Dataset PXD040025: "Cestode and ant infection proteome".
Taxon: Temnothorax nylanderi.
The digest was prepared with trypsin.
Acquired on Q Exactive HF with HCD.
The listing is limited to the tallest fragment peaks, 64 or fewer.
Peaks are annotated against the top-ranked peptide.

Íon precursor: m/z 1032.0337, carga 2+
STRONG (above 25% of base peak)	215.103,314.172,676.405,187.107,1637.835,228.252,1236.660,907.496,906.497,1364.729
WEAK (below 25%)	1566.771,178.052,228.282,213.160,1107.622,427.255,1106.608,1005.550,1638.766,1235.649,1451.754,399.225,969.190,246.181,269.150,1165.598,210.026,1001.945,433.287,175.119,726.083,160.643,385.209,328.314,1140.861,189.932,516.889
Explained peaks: 246.18: y2, 676.41: y6, 906.50: y8, 1005.55: y9, 1106.61: y10, 1235.65: y11, 215.10: b2, 314.17: b3, 427.26: b4, 187.11: a2, 213.16: int. VI, 399.23: int. VIAD, 907.50: y8 isotope
Candidates, best first:
1. DVVIADSGAETVTEPFSVVK, 0.90
PTMs: none
Formula: C91H147N21O33
Calculated mass: 2062.0470 Da
Error: +2.8 ppm
Backbone bonds with an ion: 9 of 19
Source protein: Peptidyl-prolyl cis-trans isomerase (LOC112466268, A0A6J1RAW2)
Location: 176-195
Observed mass: 2062.053 Da
Order not shown by the fragments: D1-V2, A5-A9, T13-E14, P15-V18, V19-K20